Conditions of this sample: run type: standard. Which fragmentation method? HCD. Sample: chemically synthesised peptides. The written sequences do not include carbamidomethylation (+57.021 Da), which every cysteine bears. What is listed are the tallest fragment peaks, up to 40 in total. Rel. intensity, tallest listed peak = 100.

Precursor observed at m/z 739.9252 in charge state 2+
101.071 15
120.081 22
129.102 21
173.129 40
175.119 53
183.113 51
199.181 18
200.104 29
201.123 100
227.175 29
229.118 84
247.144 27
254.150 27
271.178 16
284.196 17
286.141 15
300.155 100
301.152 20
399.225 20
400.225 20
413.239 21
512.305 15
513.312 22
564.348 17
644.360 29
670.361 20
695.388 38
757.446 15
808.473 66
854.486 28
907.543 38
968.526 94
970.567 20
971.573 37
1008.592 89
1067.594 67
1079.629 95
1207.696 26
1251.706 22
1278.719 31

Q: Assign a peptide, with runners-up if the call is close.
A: VTAQATVLMYILR
Est. probability: 0.99
Close rivals: none found

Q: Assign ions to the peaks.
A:
- Imm-Q, 101.071
- a(2), 173.129
- y(1), 175.119
- b(2)-H2O, 183.113
- internal IL-CO, 199.181
- internal AQ, 200.104
- b(2), 201.123
- internal IL, 227.175
- b(3)-H2O, 254.150
- y(2)-NH3, 271.178
- internal TAQ, 301.152
- y(4), 564.348
- y(5), 695.388
- y(6), 808.473
- y(7), 907.543
- y(8), 1008.592
- y(9), 1079.629
- y(10), 1207.696
- y(11), 1278.719

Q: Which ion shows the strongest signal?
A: Ion b(2) is the peak at m/z 201.123: the first 2 residues (VT), charge 1+.

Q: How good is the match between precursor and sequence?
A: The calculated value is m/z 739.9236, and the resulting error is +2.1 ppm.